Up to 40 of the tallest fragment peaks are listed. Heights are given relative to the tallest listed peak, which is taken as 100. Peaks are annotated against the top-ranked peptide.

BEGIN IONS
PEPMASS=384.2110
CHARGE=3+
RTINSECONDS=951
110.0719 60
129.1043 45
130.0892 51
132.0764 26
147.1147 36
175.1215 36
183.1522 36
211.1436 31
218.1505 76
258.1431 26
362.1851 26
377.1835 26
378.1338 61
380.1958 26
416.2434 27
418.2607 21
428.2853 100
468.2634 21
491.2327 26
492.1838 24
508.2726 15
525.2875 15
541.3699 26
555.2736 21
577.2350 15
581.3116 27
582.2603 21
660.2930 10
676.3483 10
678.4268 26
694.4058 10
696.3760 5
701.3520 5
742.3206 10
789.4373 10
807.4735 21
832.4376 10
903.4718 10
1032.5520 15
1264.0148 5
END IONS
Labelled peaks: 428.2853 -> y4, 218.1505 -> y2, 110.0719 -> immonium H, 147.1147 -> y1, 678.4268 -> y6, 541.3699 -> y5, 468.2634 -> y8 2+, 807.4735 -> y7, 525.2875 -> y9 2+, 1032.5520 -> y9-NH3
What it could be:
1. TNQEHLPIAK [confident]
Modified residues: none
Theoretical neutral mass: 1149.6142 Da
Precursor mass error: -2.6 ppm
Explained intensity: 37%
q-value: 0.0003
Protein: Sodium/potassium-transporting ATPase subunit alpha (ATP1A4, G1TE72)
Protein positions: 441-450
Taxon: Oryctolagus cuniculus
Observed mass: 1149.611 Da
Order not shown by the fragments: P7-I8

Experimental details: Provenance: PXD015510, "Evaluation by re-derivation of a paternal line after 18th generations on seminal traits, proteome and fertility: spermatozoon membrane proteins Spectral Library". Material from Oryctolagus cuniculus cuniculus was analysed. Experimental condition: strain: paternal line R; material: spermatozoa. Protein cleavage by trypsin. Source instrument: TripleTOF 5600.